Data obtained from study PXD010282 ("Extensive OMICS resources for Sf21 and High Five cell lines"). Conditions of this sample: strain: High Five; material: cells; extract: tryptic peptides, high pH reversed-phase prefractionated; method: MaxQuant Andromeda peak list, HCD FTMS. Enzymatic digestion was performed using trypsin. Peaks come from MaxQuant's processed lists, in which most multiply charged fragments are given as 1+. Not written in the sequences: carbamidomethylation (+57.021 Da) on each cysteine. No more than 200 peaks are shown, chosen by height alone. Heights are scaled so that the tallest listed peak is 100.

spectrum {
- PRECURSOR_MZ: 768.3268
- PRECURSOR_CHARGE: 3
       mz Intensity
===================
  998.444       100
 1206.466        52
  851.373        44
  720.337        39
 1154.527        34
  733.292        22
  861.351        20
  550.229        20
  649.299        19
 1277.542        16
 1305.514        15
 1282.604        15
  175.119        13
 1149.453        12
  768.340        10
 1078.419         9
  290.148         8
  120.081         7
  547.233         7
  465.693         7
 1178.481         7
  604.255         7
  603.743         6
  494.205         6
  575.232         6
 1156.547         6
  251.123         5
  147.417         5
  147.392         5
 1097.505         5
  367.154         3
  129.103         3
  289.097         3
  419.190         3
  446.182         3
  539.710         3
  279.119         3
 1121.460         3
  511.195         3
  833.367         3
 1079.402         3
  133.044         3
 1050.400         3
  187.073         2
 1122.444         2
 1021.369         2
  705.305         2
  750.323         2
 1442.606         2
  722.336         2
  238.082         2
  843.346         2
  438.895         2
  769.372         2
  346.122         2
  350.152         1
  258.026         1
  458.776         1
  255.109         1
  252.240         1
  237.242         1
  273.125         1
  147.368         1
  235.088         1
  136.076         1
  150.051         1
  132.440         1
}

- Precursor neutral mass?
  (m/z − 1.00728) × 3 = 2301.959 Da.

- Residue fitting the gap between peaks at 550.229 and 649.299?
  With a residue mass of 99.068, valine (V) matches the gap of 99.070.

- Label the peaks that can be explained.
  y8 = 998.444; b11 = 1206.466; y7 = 851.373; y6 = 720.337; y10 = 1154.527; b6 = 733.292; b7 = 861.351; y4 = 550.229; y5 = 649.299; a12 = 1277.542; b12 = 1305.514; y12 = 1282.604; y1 = 175.119; b10 = 1149.453; b9 = 1078.419; y2 = 290.148; imm F = 120.081; b4 = 547.233; b5 = 604.255; b11^2+ = 603.743; b10^2+ = 575.232; FM-CO internal = 251.123; y9 = 1097.505; b6^2+ = 367.154; QC internal = 289.097; y3 = 419.190; b3 = 446.182; b9^2+ = 539.710; FM internal = 279.119; b8^2+ = 511.195; y7-H2O = 833.367; imm C(cam) = 133.044; GE internal = 187.073; b8 = 1021.369; a6 = 705.305; y13 = 1442.606; b7-H2O = 843.346; QCG internal = 346.122; FMA internal = 350.152; y2-NH3 = 273.125

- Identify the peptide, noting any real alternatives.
  RECTGEQCGAGVFMAVMEDR
ID confidence: 99%

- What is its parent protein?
  Ubiquitin-ribosomal protein eS31 fusion protein (P68203, Spodoptera frugiperda), residues 119 to 138; it is shared, with other genes numbering 2.